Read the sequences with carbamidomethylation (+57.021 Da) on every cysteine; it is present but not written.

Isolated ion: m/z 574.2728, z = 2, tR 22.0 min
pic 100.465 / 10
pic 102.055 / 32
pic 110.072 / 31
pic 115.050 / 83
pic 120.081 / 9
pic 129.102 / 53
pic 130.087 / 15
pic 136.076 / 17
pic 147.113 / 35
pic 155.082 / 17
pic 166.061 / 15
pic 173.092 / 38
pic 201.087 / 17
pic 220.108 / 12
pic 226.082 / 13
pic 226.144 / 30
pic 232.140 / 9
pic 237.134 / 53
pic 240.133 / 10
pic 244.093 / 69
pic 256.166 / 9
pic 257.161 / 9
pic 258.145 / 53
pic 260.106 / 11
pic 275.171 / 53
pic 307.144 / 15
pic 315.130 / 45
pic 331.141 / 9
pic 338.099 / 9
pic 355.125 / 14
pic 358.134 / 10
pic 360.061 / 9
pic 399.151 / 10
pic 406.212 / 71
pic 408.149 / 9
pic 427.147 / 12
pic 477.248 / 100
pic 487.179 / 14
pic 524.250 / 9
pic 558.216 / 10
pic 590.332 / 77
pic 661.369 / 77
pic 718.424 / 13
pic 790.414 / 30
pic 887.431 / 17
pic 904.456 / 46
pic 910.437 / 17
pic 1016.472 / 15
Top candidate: (+43.01)-AENEALAMQK (confidence 85%) / none of these (confidence 15%)
Explained intensity: 75%; Bond coverage: 9 of 9; Protein match: B-cell receptor-associated protein 31 (Bcap31, Q61335); Protein positions: 204-213; Species: Mus musculus; Precursor neutral mass: 1146.531 Da; Order not shown by the fragments: none
Annotation: 102.055 = imm E | 115.050 = b1 | 129.102 = y1-18 | 130.087 = y1-17 | 147.113 = y1 | 173.092 = EA-28 internal | 201.087 = EA internal | 226.082 = b2-18 | 244.093 = b2 | 256.166 = ALA internal | 257.161 = y2-18 | 258.145 = y2-17 | 260.106 = MQ internal | 275.171 = y2 | 315.130 = NEA internal | 331.141 = AMQ internal | 358.134 = b3 | 406.212 = y3 | 477.248 = y4 | 487.179 = b4 | 558.216 = b5 | 590.332 = y5 | 661.369 = y6 | 790.414 = y7 | 887.431 = y8-17 | 904.456 = y8 | 1016.472 = y9-17

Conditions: The sample is from Mus musculus. Proteins were subjected to digestion with trypsin. MS2 fragmentation method: HCD.